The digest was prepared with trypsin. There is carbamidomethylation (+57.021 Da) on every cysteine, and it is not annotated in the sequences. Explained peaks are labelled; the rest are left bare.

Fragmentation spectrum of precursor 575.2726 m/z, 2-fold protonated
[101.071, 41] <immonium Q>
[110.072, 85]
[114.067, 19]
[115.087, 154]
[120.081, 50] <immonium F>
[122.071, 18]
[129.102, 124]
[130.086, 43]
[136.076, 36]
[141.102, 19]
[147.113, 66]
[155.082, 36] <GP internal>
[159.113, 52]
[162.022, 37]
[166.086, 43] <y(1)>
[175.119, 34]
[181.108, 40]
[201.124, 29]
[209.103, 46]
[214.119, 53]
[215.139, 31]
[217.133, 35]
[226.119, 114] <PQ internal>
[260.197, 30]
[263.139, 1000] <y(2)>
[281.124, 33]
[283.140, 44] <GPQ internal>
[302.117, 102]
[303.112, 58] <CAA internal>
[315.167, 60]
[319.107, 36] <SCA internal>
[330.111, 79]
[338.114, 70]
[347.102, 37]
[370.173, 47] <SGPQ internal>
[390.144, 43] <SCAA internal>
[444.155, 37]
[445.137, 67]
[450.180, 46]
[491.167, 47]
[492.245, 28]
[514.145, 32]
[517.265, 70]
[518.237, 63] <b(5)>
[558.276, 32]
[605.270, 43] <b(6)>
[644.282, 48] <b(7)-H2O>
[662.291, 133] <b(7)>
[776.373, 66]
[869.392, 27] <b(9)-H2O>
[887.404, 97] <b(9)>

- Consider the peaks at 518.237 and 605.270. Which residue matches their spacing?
  The gap is 87.033, which matches serine (S), residue mass 87.032.

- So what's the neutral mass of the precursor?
  Computed: 1148.531 Da. Method: (m/z − 1.00728) × 2.

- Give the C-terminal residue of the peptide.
  Phenylalanine, written F.

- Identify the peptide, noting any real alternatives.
  KSCAASGPQPF, 0.99

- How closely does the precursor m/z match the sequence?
  Referenced to the computed m/z of 575.2715, the error is +1.9 ppm.

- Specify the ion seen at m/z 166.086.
  The ion y(1) accounts for m/z 166.086: the last residue (F), charge 1+.

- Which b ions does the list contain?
  b5, b6, b7 and b9.